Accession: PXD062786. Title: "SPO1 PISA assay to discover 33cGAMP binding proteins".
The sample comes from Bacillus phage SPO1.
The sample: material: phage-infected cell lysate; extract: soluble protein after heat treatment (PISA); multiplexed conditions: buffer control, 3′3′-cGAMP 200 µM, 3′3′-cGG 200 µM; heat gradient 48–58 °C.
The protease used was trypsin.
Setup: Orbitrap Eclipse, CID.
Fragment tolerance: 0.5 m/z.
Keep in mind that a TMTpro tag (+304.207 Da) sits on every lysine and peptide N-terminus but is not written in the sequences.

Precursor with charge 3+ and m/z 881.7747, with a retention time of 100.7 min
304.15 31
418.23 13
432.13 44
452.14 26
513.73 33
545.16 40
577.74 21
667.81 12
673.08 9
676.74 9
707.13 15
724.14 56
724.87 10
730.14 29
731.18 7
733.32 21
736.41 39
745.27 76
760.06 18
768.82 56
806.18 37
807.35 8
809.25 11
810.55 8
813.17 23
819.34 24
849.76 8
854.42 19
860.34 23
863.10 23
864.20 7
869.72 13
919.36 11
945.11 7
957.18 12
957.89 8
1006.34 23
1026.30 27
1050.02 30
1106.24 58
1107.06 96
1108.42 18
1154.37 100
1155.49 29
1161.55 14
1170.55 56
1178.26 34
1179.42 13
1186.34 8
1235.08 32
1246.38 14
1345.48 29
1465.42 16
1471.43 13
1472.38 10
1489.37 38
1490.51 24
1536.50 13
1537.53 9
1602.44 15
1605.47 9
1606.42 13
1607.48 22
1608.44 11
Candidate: M(ox)PSAVGYQPTLATEM(ox)GQLQER [99%]
Calculated mass: 2642.3005 Da
Error: +0.7 ppm
Explained intensity: 72%
Measured neutral mass: 2642.302 Da
Order not shown by the fragments: P2-A4, P9-T10, E14-M15
Peaks accounted for:
304.15,y(2) +ER
432.13,y(3) +Q
545.16,y(4) +L
673.08,y(5) +Q
730.14,y(6) +G
1006.34,y(8) +EM(ox)
1178.26,y(10) +AT
1489.37,y(13) +PTL
745.27,y(13)^2+
809.25,y(14)^2+ +Q
919.36,y(16)^2+ +GY
452.14,b(1) +M(ox)
707.13,b(4) +PSA
806.18,b(5) +V
863.10,b(6) +G
1026.30,b(7) +Y
513.73,b(7)^2+
1154.37,b(8) +Q
577.74,b(8)^2+
676.74,b(10)^2+ +PT
1465.42,b(11) +L
733.32,b(11)^2+
1536.50,b(12) +A
768.82,b(12)^2+
819.34,b(13)^2+ +T
957.18,b(15)^2+ +EM(ox)
1050.02,b(17)^2+ +GQ
1106.24,b(18)^2+ +L
1170.55,b(19)^2+ +Q
1235.08,b(20)^2+ +E
667.81,b(10)-H2O^2+
724.14,b(11)-H2O^2+
810.55,b(13)-H2O^2+
1161.55,b(19)-H2O^2+
731.18,y(6) iso1
807.35,b(5) iso1
864.20,b(6) iso1
1155.49,b(8) iso1
1179.42,y(10) iso1
1490.51,y(13) iso1
1537.53,b(12) iso1